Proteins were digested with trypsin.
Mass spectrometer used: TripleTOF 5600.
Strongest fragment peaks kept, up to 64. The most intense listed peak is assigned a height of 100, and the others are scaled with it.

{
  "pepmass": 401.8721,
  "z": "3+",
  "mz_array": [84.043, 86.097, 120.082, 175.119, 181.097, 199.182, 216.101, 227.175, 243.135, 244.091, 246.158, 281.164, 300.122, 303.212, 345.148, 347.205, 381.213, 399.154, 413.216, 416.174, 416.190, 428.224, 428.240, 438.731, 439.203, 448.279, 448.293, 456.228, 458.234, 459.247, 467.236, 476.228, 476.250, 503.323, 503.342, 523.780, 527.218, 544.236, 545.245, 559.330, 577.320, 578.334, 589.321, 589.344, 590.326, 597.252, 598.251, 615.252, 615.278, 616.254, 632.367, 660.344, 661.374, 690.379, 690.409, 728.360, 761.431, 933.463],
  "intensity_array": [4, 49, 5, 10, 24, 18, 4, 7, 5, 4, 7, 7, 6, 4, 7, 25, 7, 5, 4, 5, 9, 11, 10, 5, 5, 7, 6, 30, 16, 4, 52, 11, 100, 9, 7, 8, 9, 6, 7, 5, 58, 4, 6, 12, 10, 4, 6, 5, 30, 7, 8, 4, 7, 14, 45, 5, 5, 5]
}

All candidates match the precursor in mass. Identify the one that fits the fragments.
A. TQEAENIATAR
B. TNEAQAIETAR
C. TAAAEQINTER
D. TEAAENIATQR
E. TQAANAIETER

The answer is B, TNEAQAIETAR. b and y ions matched in the spectrum: 3 for A, 10 for B, 1 for C, 2 for D and 1 for E.

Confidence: 99%
What each peak is: 175.119 y1 +R | 246.158 y2 +A | 347.205 y3 +T | 476.250 y4 +E | 589.321 y5 +I | 216.101 b2 +TN | 416.174 b4 +EA | 544.236 b5 +Q | 615.278 b6 +A | 728.360 b7 +I | 458.234 y4-H2O | 399.154 b4-NH3 | 527.218 b5-NH3 | 597.252 b6-H2O | 598.251 b6-NH3 | 86.097 imm L/I